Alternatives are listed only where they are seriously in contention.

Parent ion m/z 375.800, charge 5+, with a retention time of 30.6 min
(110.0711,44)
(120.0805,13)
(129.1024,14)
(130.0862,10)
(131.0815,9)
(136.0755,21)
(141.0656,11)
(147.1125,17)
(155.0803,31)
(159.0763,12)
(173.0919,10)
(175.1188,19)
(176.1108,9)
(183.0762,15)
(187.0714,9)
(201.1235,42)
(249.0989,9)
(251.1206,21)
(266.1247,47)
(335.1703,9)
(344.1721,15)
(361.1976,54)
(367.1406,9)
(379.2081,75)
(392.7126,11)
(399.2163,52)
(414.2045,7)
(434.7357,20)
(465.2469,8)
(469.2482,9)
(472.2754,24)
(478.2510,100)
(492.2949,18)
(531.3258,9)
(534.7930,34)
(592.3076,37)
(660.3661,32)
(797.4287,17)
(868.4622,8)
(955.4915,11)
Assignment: HQLLEADISAHEDRLK (very high)
Share of listed intensity explained: 76%
Cleavages seen: 11 of 15
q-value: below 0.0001
Fragment assignments:
(110.0711,44) <imm(H)>
(120.0805,13) <?>
(129.1024,14) <y1-H2O>
(130.0862,10) <y1-NH3>
(131.0815,9) <int(SA-CO)>
(136.0755,21) <?>
(141.0656,11) <int(SA-H2O)>
(147.1125,17) <y1>
(155.0803,31) <?>
(159.0763,12) <int(SA)>
(173.0919,10) <?>
(175.1188,19) <?>
(176.1108,9) <?>
(183.0762,15) <?>
(187.0714,9) <int(AD)>
(201.1235,42) <int(IS)>
(249.0989,9) <b2-NH3>
(251.1206,21) <?>
(266.1247,47) <b2>
(335.1703,9) <?>
(344.1721,15) <?>
(361.1976,54) <b3-H2O>
(367.1406,9) <?>
(379.2081,75) <b3>
(392.7126,11) <?>
(399.2163,52) <y6++>
(414.2045,7) <?>
(434.7357,20) <y7++>
(465.2469,8) <?>
(469.2482,9) <y8-H2O++>
(472.2754,24) <?>
(478.2510,100) <y8++>
(492.2949,18) <b4>
(531.3258,9) <y4>
(534.7930,34) <y9++>
(592.3076,37) <y10++>
(660.3661,32) <y5>
(797.4287,17) <y6>
(868.4622,8) <y7>
(955.4915,11) <y8>

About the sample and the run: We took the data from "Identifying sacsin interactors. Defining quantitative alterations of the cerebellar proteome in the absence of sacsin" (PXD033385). Species in the dataset: Homo sapiens and Mus musculus. The study asks what sacsin, the protein lost in the neurodegenerative ataxia ARSACS, does in neurons. Endogenous sacsin was immunoprecipitated from SH-SY5Y cells differentiated into neurons, with SACS knockout cells as the negative control, to find its interactors. Label-free proteomics compared cerebella of 5-month-old Sacs knockout and wild-type mice (3 each, each injected twice). Sample details: strain: C57BL/6; material: cerebellum; genotype: wild type; extract: whole tissue lysate (8 M urea); method: Orbitrap Exploris 480. The protein sample was treated with trypsin for digestion. Fragmentation type: HCD.